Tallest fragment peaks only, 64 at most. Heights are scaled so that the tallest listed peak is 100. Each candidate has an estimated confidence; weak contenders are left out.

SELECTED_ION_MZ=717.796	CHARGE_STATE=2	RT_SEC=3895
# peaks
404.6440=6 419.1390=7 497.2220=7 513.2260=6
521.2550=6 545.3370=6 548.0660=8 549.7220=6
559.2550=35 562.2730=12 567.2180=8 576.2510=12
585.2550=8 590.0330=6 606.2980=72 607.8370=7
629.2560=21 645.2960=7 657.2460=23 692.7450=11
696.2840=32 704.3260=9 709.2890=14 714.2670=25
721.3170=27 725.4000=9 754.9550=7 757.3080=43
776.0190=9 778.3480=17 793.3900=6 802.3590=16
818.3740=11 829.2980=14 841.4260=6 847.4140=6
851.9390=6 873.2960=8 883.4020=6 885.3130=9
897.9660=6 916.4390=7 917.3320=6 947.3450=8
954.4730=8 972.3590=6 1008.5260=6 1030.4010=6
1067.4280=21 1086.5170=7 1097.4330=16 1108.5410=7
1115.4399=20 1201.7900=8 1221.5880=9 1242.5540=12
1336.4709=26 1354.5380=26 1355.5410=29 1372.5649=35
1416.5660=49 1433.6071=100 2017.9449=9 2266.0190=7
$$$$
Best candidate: EQFLDGDGWTSR with an aluminium ion in place of three protons (+23.958 Da); the site is not settled (40%)
Precursor neutral mass: 1433.577 Da
Assignments: y5 at 606.2980; b5 at 657.2460; precursor-NH3²⁺ at 709.2890; b6 at 714.2670; y7 at 778.3480; b7 at 829.2980; y8 at 917.3320

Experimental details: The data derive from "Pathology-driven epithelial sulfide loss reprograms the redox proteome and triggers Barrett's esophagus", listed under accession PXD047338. The sample is from Homo sapiens. Sample details: material: esophageal biopsy. Peptides were generated by digestion with trypsin. The instrument was timsTOF Pro 2.